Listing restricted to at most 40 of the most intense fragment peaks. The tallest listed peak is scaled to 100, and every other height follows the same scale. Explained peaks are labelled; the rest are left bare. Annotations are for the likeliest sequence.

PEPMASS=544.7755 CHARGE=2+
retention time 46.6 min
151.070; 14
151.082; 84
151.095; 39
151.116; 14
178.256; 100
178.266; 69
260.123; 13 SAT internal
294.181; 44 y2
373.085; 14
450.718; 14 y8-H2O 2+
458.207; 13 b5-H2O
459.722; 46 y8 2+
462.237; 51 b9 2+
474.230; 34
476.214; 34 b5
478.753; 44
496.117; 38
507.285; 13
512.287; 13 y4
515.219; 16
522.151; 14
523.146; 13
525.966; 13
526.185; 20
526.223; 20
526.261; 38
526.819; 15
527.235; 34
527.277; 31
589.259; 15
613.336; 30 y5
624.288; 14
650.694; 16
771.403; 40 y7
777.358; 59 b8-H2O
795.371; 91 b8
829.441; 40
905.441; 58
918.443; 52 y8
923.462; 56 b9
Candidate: AVM[Oxidation]SATFAKF (very high, 99%)
Mods: oxidation on M3
Theoretical neutral mass: 1087.5372 Da
Matched intensity: 40%
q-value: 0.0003
Source protein: Cytoplasmic dynein 1 intermediate chain 2 (DYNC1I2, Q13409)
Residues: 334-343
Organism: Homo sapiens

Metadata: Organism of origin: Homo sapiens. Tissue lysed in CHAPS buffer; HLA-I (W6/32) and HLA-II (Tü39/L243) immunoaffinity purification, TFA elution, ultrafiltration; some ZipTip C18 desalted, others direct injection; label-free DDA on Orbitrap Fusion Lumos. The experiment did not involve protease digestion of the sample. Recorded with CID fragmentation (instrument: Orbitrap Fusion Lumos).